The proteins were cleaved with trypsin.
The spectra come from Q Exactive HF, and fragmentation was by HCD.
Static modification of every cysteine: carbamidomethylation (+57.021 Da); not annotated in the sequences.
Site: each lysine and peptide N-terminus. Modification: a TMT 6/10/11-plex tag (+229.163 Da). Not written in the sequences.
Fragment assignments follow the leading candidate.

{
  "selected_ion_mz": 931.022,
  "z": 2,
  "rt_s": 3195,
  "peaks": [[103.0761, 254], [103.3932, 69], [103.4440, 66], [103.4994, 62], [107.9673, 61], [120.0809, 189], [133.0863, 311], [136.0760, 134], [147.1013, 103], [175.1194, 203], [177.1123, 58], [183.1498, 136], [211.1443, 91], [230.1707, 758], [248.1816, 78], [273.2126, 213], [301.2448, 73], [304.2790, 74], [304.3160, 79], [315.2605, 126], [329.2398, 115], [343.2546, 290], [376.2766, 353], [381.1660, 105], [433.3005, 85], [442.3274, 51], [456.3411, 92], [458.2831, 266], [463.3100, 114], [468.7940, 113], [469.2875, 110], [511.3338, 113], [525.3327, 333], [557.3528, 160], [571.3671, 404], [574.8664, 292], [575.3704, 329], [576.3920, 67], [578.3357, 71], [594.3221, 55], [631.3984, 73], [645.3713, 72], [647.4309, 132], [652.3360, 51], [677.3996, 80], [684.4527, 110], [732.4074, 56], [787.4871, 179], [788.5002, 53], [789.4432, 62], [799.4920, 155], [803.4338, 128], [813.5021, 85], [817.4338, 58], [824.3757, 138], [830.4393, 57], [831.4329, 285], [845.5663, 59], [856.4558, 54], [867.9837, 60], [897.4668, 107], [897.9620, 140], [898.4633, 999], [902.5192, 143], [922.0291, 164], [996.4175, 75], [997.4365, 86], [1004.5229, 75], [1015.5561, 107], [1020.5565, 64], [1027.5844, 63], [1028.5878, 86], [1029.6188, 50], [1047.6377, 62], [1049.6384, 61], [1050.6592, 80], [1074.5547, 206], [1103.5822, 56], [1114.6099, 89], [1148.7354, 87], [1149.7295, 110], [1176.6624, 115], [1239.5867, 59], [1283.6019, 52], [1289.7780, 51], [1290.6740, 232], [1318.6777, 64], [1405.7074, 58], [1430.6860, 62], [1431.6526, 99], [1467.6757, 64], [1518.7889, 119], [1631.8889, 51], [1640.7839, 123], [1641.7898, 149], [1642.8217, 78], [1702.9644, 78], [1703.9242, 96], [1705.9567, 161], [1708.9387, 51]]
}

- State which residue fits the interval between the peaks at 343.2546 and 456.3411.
  It works out to 113.0865, which fits leucine or isoleucine (L/I) (residue mass 113.0841).

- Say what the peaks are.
  175.1194 y1 | 230.1707 cleaved tag | 315.2605 a1 | 343.2546 b1 | 456.3411 b2 | 571.3671 b3 | 787.4871 y7 | 902.5192 y8 | 1074.5547 b8 | 1290.6740 y12 | 1318.6777 b10 | 1405.7074 y13 | 1518.7889 y14

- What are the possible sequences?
  LLDTGETDLMLAALR, probability 99%

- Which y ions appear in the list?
  y1, y7, y8, y12, y13 and y14.